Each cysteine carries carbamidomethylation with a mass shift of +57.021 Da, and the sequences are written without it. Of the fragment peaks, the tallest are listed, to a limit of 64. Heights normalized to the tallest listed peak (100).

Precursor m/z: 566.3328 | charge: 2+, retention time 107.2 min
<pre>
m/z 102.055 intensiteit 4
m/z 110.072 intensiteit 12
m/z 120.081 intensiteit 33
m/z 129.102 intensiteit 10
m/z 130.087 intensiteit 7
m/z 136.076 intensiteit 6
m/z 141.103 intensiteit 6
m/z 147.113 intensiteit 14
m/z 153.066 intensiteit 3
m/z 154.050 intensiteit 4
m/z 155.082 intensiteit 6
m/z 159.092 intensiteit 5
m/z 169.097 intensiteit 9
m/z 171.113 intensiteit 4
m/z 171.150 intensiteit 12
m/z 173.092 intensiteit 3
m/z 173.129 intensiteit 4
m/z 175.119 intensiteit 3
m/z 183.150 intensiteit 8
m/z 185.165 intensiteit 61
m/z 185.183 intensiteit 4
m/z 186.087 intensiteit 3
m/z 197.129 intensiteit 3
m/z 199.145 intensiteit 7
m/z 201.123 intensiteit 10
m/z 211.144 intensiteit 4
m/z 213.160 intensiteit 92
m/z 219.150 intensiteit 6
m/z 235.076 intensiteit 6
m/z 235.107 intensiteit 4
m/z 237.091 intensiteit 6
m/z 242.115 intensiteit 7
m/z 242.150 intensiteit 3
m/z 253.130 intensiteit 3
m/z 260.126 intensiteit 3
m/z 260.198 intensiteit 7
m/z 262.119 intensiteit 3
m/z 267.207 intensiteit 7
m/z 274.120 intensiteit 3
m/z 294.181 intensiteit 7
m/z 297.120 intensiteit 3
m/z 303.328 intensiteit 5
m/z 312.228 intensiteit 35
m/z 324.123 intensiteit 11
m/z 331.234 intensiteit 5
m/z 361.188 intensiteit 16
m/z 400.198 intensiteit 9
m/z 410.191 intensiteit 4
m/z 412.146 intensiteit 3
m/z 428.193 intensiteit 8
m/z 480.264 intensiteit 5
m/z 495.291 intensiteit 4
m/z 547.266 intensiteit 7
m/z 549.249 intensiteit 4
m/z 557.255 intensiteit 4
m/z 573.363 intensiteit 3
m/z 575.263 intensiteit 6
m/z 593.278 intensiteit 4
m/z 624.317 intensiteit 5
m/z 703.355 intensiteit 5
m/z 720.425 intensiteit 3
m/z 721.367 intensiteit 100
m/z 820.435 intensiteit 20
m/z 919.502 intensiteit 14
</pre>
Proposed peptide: VLVVPGSWFK (prob. 0.99)
Modified residues: none | Chemical formula: C57H86N12O12 | Explained intensity: 70% | Bonds covered: 7 of 9 | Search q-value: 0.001 | Termini: one end was not made by the enzyme | Order not fixed by the main ion series: V1-L2, G6-S7
Annotated peaks: [(147.113, "y1"), (294.181, "y2"), (480.264, "y3"), (624.317, "y5"), (721.367, "y6"), (361.188, "y6++"), (820.435, "y7"), (919.502, "y8"), (213.160, "b2"), (312.228, "b3"), (129.102, "y1-H2O"), (130.087, "y1-NH3"), (703.355, "y6-H2O"), (185.165, "a2"), (155.082, "internal-PG"), (171.150, "internal-VV-CO"), (197.129, "internal-VP"), (199.145, "internal-VV"), (242.115, "internal-PGS"), (274.120, "internal-SW"), (428.193, "internal-PGSW"), (575.263, "internal-PGSWF"), (120.081, "Imm-F"), (159.092, "Imm-W")]

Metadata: Proteolysis: trypsin. The technique used to fragment the peptides was HCD.